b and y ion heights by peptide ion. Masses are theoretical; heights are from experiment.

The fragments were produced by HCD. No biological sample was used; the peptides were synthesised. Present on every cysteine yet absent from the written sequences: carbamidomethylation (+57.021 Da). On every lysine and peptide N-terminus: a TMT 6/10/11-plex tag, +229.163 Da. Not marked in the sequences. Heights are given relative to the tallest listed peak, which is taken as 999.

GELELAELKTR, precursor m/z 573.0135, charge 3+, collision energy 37
175.119, 380 y_1 / 276.167, 90 y_2 / 287.192, 70 b_1 / 317.216, 20 y_3++ / 373.758, 420 y_4++ / 416.234, 300 b_2
438.279, 40 y_5++ / 473.798, 70 y_6++ / 529.318, 330 b_3 / 530.340, 509 y_7++ / 594.861, 60 y_8++ / 633.424, 70 y_3
651.403, 150 y_9++ / 658.361, 999 b_4 / 715.924, 60 y_10++ / 721.437, 190 b_9++ / 746.509, 110 y_4 / 771.445, 519 b_5
771.961, 290 b_10++ / 842.482, 260 b_6 / 875.551, 130 y_5 / 946.588, 180 y_6 / 971.525, 270 b_7 / 1059.672, 90 y_7
1084.609, 50 b_8 / 1188.715, 70 y_8 / 1301.799, 20 y_9

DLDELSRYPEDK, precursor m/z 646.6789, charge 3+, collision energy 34
345.197, 370 b_1 / 359.203, 330 y_4++ / 376.276, 999 y_1 / 440.734, 70 y_5++ / 458.281, 130 b_2 / 491.303, 310 y_2
518.785, 60 y_6++ / 529.788, 629 b_7++ / 562.301, 60 y_7++ / 573.308, 969 b_3 / 611.319, 160 b_8++ / 618.843, 350 y_8++
620.345, 230 y_3 / 683.364, 789 y_9++ / 702.351, 539 b_4 / 717.398, 969 y_4 / 724.367, 160 b_10++ / 740.878, 60 y_10++
781.880, 509 b_11++ / 797.420, 240 y_11++ / 815.435, 190 b_5 / 880.461, 250 y_5 / 902.467, 80 b_6

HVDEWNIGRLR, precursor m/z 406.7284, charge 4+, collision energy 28
175.119, 71 y_1 / 184.118, 212 b_1++ / 233.652, 40 b_2++ / 251.166, 20 y_4++ / 288.203, 20 y_2 / 291.166, 515 b_3++
307.708, 40 y_5++ / 355.687, 101 b_4++ / 364.730, 262 y_6++ / 367.229, 989 b_1 / 419.895, 30 y_10+++ / 446.237, 10 b_9+++
448.727, 20 b_5++ / 457.770, 484 y_7++ / 466.298, 50 b_2 / 501.326, 20 y_4 / 505.748, 40 b_6++ / 522.291, 596 y_8++
562.290, 10 b_7++ / 579.804, 999 y_9++ / 581.324, 71 b_3 / 629.339, 81 y_10++ / 710.367, 50 b_4

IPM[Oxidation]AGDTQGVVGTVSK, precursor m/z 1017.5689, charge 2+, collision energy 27
343.254, 999 b_1 / 376.276, 130 y_1 / 440.307, 20 b_2 / 463.308, 170 y_2 / 562.376, 70 y_3 / 587.342, 20 b_3
658.380, 30 b_4 / 663.424, 30 y_4 / 720.445, 200 y_5 / 819.514, 140 y_6 / 830.428, 170 b_6 / 846.445, 749 y_15++
918.582, 20 y_7 / 931.476, 20 b_7 / 975.604, 110 y_8 / 1059.534, 40 b_8 / 1103.662, 30 y_9 / 1204.710, 180 y_10
1215.624, 40 b_10 / 1314.693, 30 b_11 / 1319.737, 20 y_11 / 1376.758, 30 y_12 / 1447.795, 20 y_13 / 1571.830, 30 b_14
1691.884, 150 y_15

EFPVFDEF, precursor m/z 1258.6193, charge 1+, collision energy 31
359.213, 799 b_1 / 506.281, 999 b_2 / 557.224, 40 y_4 / 603.334, 340 b_3 / 702.402, 490 b_4 / 753.345, 170 y_6
849.471, 200 b_5 / 900.414, 100 y_7 / 964.498, 659 b_6 / 1093.540, 220 b_7